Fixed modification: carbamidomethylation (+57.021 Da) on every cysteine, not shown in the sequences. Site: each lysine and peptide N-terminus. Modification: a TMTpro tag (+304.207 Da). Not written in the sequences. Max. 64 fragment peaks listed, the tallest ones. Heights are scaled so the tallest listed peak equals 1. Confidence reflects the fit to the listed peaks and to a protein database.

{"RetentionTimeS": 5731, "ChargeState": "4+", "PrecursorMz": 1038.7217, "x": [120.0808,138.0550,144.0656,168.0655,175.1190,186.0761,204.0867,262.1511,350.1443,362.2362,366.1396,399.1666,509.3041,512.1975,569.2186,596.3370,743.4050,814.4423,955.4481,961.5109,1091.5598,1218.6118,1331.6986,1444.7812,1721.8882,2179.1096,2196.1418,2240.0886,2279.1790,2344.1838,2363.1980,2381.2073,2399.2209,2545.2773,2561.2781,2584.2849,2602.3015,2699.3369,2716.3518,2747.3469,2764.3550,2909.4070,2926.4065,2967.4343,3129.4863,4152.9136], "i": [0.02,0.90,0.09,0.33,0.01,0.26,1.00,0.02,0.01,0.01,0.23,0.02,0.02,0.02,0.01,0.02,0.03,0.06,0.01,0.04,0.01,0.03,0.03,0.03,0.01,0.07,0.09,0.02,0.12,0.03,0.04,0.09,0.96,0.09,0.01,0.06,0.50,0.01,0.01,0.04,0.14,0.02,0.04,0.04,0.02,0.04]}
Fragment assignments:
immonium F	120.0808
ox HexNAc fragment	138.0550
ox HexNAc fragment	144.0656
ox HexNAc-2H2O	168.0655
y1	175.1190
ox HexNAc-H2O	186.0761
ox HexNAc	204.0867
y2	262.1511
b1	362.2362
ox HexHexNAc	366.1396
b2	509.3041
ox HexHexNAcFuc	512.1975
b3	596.3370
b4	743.4050
b5	814.4423
b6	961.5109
b8	1218.6118
b9	1331.6986
b10	1444.7812
b12	1721.8882
Y0	2196.1418
Y1	2399.2209
Y1+Fuc	2545.2773
Y2	2602.3015
Y3	2764.3550
Y4	2926.4065
Peptide call: GFSFAFEQLLNYNVSR plus an N-glycan near 1956 Da; its composition is open 90%

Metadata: Origin (species): Rattus norvegicus. Sample conditions: material: hippocampus; time: aged (70 weeks old at start); tmt mix: ethanol gavage and water gavage rats; fraction: 5. enzyme=trypsin. Instrument | Q Exactive HF.